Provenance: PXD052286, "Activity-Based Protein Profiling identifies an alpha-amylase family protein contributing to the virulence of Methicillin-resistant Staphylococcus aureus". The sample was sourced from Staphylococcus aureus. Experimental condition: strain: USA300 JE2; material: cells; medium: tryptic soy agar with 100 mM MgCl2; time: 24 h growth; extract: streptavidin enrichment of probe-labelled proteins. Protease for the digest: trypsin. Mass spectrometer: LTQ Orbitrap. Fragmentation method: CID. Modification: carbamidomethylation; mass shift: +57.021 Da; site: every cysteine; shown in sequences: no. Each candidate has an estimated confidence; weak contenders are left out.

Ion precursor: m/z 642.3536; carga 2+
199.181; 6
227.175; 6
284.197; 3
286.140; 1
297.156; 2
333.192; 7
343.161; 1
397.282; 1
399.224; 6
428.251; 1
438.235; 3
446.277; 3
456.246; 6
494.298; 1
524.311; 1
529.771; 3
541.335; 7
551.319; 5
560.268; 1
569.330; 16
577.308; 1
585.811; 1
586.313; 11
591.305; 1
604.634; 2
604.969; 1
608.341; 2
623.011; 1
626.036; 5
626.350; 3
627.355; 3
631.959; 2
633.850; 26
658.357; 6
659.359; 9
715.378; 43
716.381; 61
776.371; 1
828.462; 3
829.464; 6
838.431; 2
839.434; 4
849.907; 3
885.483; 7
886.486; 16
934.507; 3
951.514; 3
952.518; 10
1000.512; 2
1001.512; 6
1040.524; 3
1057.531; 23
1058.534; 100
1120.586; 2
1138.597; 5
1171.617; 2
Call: IIGDGIGPDIWK (99%)
Modified residues: none; Precursor error: +0.4 ppm; Backbone bonds with an ion: 9 of 11; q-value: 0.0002; Precursor neutral mass: 1282.693 Da; Termini: one end was not made by the enzyme; Stretches of unproven order: P8-D9, W11-K12
Identified fragments: y2 (333.192); y3 (446.277); y5 (658.357); y6 (715.378); y7 (828.462); y8 (885.483); y9 (1000.512); y10 (1057.531); y11^2+ (585.811); b2 (227.175); b3 (284.197); b4 (399.224); b5 (456.246); b6 (569.330); b7 (626.350); b9 (838.431); b10 (951.514); b5-H2O (438.235); b6-H2O (551.319); b7-H2O (608.341); a2 (199.181); a5 (428.251); a6 (541.335); internal IGD (286.140); internal IGDG (343.161)